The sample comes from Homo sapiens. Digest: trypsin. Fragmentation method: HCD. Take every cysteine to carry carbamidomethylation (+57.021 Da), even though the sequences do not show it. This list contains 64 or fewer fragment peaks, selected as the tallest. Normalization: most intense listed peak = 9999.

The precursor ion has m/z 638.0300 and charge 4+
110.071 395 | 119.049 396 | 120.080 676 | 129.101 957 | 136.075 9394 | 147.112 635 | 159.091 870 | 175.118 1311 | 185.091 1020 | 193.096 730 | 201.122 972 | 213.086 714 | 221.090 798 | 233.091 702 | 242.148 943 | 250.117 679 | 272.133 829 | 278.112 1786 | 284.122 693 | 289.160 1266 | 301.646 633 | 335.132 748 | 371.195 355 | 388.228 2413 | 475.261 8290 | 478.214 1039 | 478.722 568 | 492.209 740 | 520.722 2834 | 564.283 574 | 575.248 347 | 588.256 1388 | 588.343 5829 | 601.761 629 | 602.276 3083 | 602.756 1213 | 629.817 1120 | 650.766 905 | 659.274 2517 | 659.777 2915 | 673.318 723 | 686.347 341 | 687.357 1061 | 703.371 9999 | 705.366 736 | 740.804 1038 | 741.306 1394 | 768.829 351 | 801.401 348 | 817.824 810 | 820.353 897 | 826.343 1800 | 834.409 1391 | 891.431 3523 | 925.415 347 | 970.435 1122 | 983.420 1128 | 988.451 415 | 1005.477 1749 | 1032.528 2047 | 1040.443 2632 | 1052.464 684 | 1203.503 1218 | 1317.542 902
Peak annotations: {"y1": 175.118, "y2": 289.160, "y3": 388.228, "y4": 475.261, "y5": 588.343, "y6": 703.371, "y7": 834.409, "y8": 891.431, "y9": 1005.477, "b2": 213.086, "b3": 284.122, "y2-NH3": 272.133, "y6-NH3": 686.347, "y9-NH3": 988.451, "b9-CH4SO": 820.353, "b10-CH4SO": 983.420, "b11-CH4SO": 1040.443, "b12-CH4SO": 1203.503, "b13-CH4SO": 1317.542, "a2": 185.091, "internal YG-CO": 193.096, "internal LS": 201.122, "internal YG": 221.090, "internal YN-CO": 250.117, "internal YN": 278.112, "internal GYN": 335.132, "imm H": 110.071, "imm Y": 136.075}
Proposed sequence: DPAAM[Oxidation]HTGSYGYNYNGMDLSVNR
Chance of being right: 0.90
Mods: oxidation on M5
Molecular formula: C107H157N31O38S2
Monoisotopic mass: 2548.0747 Da
Mass error: +6.3 ppm
Explained intensity: 62%
Cleavages seen: 11 of 22
Taxon: Homo sapiens
Observed mass: 2548.091 Da
Residues the ladder does not order: D1-P2, A4-Y14